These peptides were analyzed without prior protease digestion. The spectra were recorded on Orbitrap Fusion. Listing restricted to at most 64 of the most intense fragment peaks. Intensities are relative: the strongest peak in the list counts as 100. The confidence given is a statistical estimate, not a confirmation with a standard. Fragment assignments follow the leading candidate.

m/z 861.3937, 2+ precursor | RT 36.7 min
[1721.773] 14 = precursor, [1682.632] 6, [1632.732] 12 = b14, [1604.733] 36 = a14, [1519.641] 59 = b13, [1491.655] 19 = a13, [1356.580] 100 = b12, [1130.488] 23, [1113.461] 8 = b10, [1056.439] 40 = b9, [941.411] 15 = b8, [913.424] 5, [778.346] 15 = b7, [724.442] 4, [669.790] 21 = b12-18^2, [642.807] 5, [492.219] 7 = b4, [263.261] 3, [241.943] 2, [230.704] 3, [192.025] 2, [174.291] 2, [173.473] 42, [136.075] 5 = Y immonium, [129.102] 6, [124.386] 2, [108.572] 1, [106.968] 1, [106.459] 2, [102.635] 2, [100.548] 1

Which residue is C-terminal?
A, that is, alanine.

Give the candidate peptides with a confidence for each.
RGYDQSAYDGKDYIA, 99%

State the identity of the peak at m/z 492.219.
The peak at m/z 492.219 comes from b4, that is, the first 4 residues (RGYD), charge 1+.